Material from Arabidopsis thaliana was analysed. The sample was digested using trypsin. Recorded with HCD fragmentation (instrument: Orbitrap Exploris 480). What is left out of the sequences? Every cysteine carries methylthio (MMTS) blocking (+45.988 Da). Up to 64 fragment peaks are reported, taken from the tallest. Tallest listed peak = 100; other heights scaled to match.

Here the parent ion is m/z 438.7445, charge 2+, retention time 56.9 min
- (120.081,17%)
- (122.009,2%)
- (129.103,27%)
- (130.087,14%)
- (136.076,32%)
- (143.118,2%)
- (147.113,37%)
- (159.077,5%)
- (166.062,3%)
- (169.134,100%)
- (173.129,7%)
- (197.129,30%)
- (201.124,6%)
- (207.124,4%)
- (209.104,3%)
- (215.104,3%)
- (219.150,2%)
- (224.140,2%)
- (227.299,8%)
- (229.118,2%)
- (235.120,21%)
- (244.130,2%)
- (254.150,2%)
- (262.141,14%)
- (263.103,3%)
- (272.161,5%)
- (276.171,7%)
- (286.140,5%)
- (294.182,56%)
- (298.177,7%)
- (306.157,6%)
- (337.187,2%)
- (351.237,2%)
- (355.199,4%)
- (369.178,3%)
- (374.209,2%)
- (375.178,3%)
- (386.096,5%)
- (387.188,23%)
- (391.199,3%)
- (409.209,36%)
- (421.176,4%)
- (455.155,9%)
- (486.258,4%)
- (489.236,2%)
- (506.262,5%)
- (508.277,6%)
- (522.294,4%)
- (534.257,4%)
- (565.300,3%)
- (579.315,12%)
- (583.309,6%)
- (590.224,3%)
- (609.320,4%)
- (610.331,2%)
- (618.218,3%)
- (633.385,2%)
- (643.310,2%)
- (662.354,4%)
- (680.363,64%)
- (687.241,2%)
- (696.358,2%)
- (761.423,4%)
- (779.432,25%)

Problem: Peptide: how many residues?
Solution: Peptide length = 8 residues.

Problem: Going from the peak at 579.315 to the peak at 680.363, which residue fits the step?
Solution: The gap equals 101.048 and corresponds to threonine (T), which has a residue mass of 101.048.

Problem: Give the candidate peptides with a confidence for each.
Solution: PVTGIDFK
Match probability: 99%

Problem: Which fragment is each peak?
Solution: 120.081 is imm. F, 129.103 is y1-H2O, 130.087 is y1-NH3, 147.113 is y1, 159.077 is int(TG), 169.134 is a2, 173.129 is int(VT-CO), 197.129 is b2, 201.124 is int(VT), 229.118 is int(ID), 254.150 is int(TGI-H2O), 263.103 is int(DF), 272.161 is int(TGI), 276.171 is y2-H2O, 286.140 is int(GID), 294.182 is y2, 298.177 is b3, 337.187 is b4-H2O, 355.199 is b4, 387.188 is int(TGID), 391.199 is y3-H2O, 409.209 is y3, 522.294 is y4, 565.300 is b6-H2O, 579.315 is y5, 583.309 is b6, 662.354 is y6-H2O, 680.363 is y6, 761.423 is y7-H2O, 779.432 is y7